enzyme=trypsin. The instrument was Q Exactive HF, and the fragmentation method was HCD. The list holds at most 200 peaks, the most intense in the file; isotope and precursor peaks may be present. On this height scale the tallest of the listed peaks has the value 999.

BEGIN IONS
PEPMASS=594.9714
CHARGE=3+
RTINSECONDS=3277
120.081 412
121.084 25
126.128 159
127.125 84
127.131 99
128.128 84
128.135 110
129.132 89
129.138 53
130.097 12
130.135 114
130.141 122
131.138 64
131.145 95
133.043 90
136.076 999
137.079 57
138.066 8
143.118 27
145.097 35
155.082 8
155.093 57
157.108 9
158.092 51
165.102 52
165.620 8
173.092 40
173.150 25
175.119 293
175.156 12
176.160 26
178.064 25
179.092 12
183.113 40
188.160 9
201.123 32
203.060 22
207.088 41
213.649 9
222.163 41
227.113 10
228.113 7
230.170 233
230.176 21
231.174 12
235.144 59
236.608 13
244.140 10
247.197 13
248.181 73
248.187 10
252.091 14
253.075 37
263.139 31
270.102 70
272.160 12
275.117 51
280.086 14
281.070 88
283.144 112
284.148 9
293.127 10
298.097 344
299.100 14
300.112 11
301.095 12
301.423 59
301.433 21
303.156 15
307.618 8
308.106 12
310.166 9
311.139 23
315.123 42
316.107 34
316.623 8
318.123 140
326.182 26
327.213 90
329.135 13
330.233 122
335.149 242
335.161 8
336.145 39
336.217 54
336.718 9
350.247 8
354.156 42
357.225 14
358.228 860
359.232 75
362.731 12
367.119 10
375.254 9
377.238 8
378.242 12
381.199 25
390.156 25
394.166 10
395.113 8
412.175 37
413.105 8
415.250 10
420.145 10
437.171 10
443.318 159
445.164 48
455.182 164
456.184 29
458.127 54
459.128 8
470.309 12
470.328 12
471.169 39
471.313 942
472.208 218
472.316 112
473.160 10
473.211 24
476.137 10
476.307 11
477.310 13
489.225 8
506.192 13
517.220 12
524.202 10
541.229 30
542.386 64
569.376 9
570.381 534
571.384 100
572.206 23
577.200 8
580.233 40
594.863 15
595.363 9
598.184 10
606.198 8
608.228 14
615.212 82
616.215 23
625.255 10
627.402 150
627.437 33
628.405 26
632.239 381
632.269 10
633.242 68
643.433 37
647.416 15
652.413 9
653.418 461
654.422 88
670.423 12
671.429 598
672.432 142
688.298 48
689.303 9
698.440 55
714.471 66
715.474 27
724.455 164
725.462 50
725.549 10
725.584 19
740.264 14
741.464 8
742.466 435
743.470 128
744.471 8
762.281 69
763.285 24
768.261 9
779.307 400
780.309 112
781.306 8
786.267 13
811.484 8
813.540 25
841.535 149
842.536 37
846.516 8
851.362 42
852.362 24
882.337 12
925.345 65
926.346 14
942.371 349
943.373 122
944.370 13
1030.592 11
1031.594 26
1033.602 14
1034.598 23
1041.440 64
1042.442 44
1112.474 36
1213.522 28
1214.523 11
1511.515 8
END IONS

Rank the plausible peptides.
[+229.1629]-QIVTAVYFC[+57.0215]HC[+57.0215]R
Match confidence: near certain

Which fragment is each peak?
120.081 immonium F, 121.084 immonium F M+1, 126.128 tag reporter, 127.125 tag reporter, 127.131 tag reporter, 128.128 tag reporter, 128.135 tag reporter, 129.132 tag reporter, 129.138 tag reporter, 130.135 tag reporter, 130.141 tag reporter, 131.138 tag reporter, 131.145 tag reporter, 133.043 immonium C(cam), 136.076 immonium Y, 137.079 immonium Y M+1, 145.097 int. TA-CO, 155.082 int. TA-H2O, 157.108 y1-H2O, 158.092 y1-NH3, 173.092 int. TA, 175.119 y1, 183.113 int. VT-H2O, 201.123 int. VT, 230.170 intact tag, 231.174 intact tag M+1, 235.144 int. VY-CO, 236.608 y3++, 263.139 int. VY, 270.102 int. C[+57.0215]H-CO, 272.160 int. VTA, 283.144 int. YF-CO, 284.148 int. YF-CO M+1, 298.097 int. C[+57.0215]H, 299.100 int. C[+57.0215]H M+1, 308.106 y4-NH3++, 311.139 int. YF, 316.623 y4++, 318.123 y2-NH3, 330.233 a1, 335.149 y2, 358.228 b1, 359.232 b1 M+1, 390.156 y5++, 443.318 a2, 445.164 int. FC[+57.0215]H, 455.182 y3-NH3, 456.184 y3-NH3 M+1, 458.127 int. C[+57.0215]HC[+57.0215], 459.128 int. C[+57.0215]HC[+57.0215] M+1, 471.169 int. YFC[+57.0215], 471.313 b2, 472.208 y3, 472.316 b2 M+1, 473.211 y3 M+1, 542.386 a3, 570.381 b3, 571.384 b3 M+1, 608.228 int. YFC[+57.0215]H, 615.212 y4-NH3, 616.215 y4-NH3 M+1, 632.239 y4, 633.242 y4 M+1, 643.433 a4, 653.418 b4-H2O, 654.422 b4-H2O M+1, 671.429 b4, 672.432 b4 M+1, 714.471 a5, 715.474 a5 M+1, 724.455 b5-H2O, 725.462 b5-H2O M+1, 742.466 b5, 743.470 b5 M+1, 744.471 b5 M+2, 762.281 y5-NH3, 763.285 y5-NH3 M+1, 779.307 y5, 780.309 y5 M+1, 781.306 y5 M+2, 813.540 a6, 841.535 b6, 842.536 b6 M+1, 925.345 y6-NH3, 926.346 y6-NH3 M+1, 942.371 y6, 943.373 y6 M+1, 944.370 y6 M+2, 1041.440 y7, 1042.442 y7 M+1, 1112.474 y8, 1213.522 y9, 1214.523 y9 M+1

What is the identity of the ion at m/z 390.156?
What appears at m/z 390.156 is y5++, namely the last 5 residues (FCHCR), charge 2+.

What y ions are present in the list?
y1, y2, y3, y4, y5, y6, y7, y8 and y9.

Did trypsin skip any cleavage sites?
Missed cleavages: none.

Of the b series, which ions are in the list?
b1, b2, b3, b4, b5 and b6.